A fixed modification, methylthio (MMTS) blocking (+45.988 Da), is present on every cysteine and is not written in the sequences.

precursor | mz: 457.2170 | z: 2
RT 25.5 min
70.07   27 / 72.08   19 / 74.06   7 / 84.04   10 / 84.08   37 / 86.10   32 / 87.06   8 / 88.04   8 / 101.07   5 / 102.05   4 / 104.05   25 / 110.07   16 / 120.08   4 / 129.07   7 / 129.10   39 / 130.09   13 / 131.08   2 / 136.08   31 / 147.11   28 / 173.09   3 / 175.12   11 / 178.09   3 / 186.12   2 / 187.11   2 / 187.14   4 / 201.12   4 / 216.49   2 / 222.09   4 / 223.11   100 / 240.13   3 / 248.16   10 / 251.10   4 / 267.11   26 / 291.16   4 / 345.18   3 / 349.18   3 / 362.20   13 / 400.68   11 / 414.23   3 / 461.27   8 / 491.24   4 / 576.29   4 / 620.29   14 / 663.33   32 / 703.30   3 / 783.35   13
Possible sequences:
* SYSDVNTK	0.99
Monoisotopic mass: 912.4189 Da
Explained intensity: 59%
Backbone bonds with an ion: 6 of 7
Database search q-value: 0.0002
Source protein: Fumarate reductase 2 (OSM1, P21375)
Protein's organism: Saccharomyces cerevisiae
Explained peaks: imm. V = 72.08 | imm. T = 74.06 | imm. K-NH3 = 84.08 | imm. N = 87.06 | imm. D = 88.04 | y1-H2O = 129.10 | y1-NH3 = 130.09 | imm. Y = 136.08 | y1 = 147.11 | a2 = 223.11 | y2 = 248.16 | b2 = 251.10 | y3-NH3 = 345.18 | y3 = 362.20 | y4 = 461.27 | y5 = 576.29 | y6 = 663.33

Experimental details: Organism: Saccharomyces cerevisiae. Conditions of this sample: material: whole cell lysate, affinity pulldown eluate; medium: YPD; time: mid-exponential phase. Proteolytic enzyme: trypsin. Acquired on Q Exactive.